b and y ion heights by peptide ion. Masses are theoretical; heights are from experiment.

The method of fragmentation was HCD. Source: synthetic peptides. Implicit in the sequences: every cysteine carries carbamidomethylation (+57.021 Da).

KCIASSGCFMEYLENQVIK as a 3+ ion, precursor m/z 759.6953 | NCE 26
<pre>
147.113 430 y1
260.197 262 y2
359.265 65 y3
402.217 60 b3
422.250 83 y7²⁺
473.254 122 b4
503.782 123 y8²⁺
506.223 120 b9²⁺
571.743 80 b10²⁺
601.367 306 y5
636.265 323 b11²⁺
730.409 999 y6
843.493 819 y7
864.370 408 b8
959.910 127 b16²⁺
1006.557 751 y8
1009.444 98 b17²⁺
1011.439 532 b9
1135.599 531 y9
1142.479 221 b10
1266.640 142 y10
1271.522 343 b11
1434.585 72 b12
</pre>

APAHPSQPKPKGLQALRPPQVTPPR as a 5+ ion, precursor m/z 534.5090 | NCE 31
<pre>
169.097 312 b2
175.119 86 y1
240.134 96 b3
272.172 61 y2
349.203 84 y6²⁺
369.224 354 y3
377.193 205 b4
446.256 54 y8²⁺
470.272 172 y4
524.307 57 y9²⁺
569.341 177 y5
570.320 110 b11²⁺
580.849 187 y10²⁺
585.684 574 y16³⁺
598.830 83 b12²⁺
616.367 611 y11²⁺
660.734 413 y18³⁺
680.396 267 y12²⁺
689.337 109 b7
700.732 106 b20³⁺
732.431 113 y20³⁺
733.755 81 b21³⁺
764.781 999 y21³⁺
765.449 829 y14²⁺
878.023 149 y16²⁺
</pre>

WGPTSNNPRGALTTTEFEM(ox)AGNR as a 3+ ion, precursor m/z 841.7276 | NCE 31
<pre>
175.119 102 y1
244.108 217 b2
346.183 193 y3
417.220 265 y4
420.687 135 y7²⁺
564.256 352 y5
693.298 383 y6
835.402 87 y15²⁺
840.367 573 y7
883.928 342 y16²⁺
940.950 255 y17²⁺
969.409 398 y8
997.971 279 y18²⁺
1010.480 129 b9
1041.487 606 y19²⁺
1070.457 326 y9
1092.011 304 y20²⁺
1138.539 126 b11
1140.537 559 y21²⁺
1169.048 999 y22²⁺
1171.505 223 y10
1272.552 117 y11
</pre>

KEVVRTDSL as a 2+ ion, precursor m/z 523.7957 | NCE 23
<pre>
132.102 50 y1
219.134 67 y2
258.145 51 b2
357.213 54 b3
357.219 54 b6²⁺
414.732 334 b7²⁺
458.248 75 b8²⁺
591.310 111 y5
690.378 187 y6
789.446 532 y7
828.457 73 b7
918.489 999 y8
</pre>

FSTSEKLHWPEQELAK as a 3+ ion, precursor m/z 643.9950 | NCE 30
<pre>
147.113 139 y1
218.150 84 y2
235.108 237 b2
331.234 46 y3
407.719 202 y7²⁺
460.277 16 y4
465.738 80 b8²⁺
500.759 115 y8²⁺
558.777 106 b9²⁺
569.288 90 y9²⁺
588.335 50 y5
607.304 43 b10²⁺
671.825 15 b11²⁺
689.878 72 y11²⁺
717.378 59 y6
754.399 110 y12²⁺
793.409 39 b7
797.915 314 y13²⁺
800.376 61 b13²⁺
814.430 999 y7
848.439 541 y14²⁺
856.918 43 b14²⁺
891.955 499 y15²⁺
930.468 253 b8
1000.510 206 y8
1116.547 34 b9
1137.569 90 y9
1250.653 32 y10
</pre>

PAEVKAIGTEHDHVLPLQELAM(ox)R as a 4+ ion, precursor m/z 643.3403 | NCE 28
<pre>
169.097 109 b2
175.119 68 y1
197.099 13 y3²⁺
253.641 41 y4²⁺
298.140 52 b3
322.154 46 y2
382.192 85 y6²⁺
393.191 270 y3
397.208 55 b4
462.565 127 b13³⁺
487.260 533 y8²⁺
495.588 195 b14³⁺
506.276 304 y4
533.283 421 b15³⁺
543.802 28 y9²⁺
565.634 185 b16³⁺
567.301 26 b11²⁺
603.328 110 b17³⁺
624.815 42 b12²⁺
635.318 518 y5
646.014 214 b18³⁺
689.029 150 b19³⁺
693.344 334 b13²⁺
742.878 332 b14²⁺
763.377 323 y6
799.414 999 b22³⁺
799.420 999 b15²⁺
847.947 46 b16²⁺
876.461 55 y7
904.489 344 b17²⁺
968.518 38 b18²⁺
973.514 138 y8
1033.039 71 b19²⁺
</pre>

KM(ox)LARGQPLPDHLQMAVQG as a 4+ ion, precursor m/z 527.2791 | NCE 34
<pre>
195.114 14 b3²⁺
204.098 87 y2
276.138 13 b2
401.224 46 b7²⁺
449.750 24 b8²⁺
454.243 194 b12³⁺
491.938 121 b13³⁺
506.292 59 b9²⁺
534.624 999 b14³⁺
573.298 28 y16³⁺
578.304 339 b15³⁺
601.983 221 b16³⁺
612.332 81 b11²⁺
653.335 34 y12²⁺
680.861 119 b12²⁺
737.403 95 b13²⁺
801.433 58 b14²⁺
801.440 58 b7
866.953 18 b15²⁺
902.471 57 b16²⁺
</pre>

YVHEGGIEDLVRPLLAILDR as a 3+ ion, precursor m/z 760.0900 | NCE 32
<pre>
175.119 270 y1
263.139 36 b2
400.198 368 b3
529.241 145 b4
639.916 276 y11²⁺
697.430 90 y12²⁺
761.951 91 y13²⁺
818.493 28 y14²⁺
847.004 154 y15²⁺
875.515 999 y16²⁺
910.572 83 y8
940.036 968 y17²⁺
1000.437 27 b9
1008.565 337 y18²⁺
</pre>

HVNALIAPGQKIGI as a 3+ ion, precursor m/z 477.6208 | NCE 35
<pre>
132.102 78 y1
189.123 84 y2
237.135 284 b2
268.153 22 b5²⁺
351.178 118 b3
356.721 472 y7²⁺
422.215 764 b4
430.302 116 y4
535.299 999 b5
558.361 49 y5
615.382 207 y6
648.383 310 b6
650.380 24 b13²⁺
712.435 286 y7
719.420 35 b7
783.472 52 y8
</pre>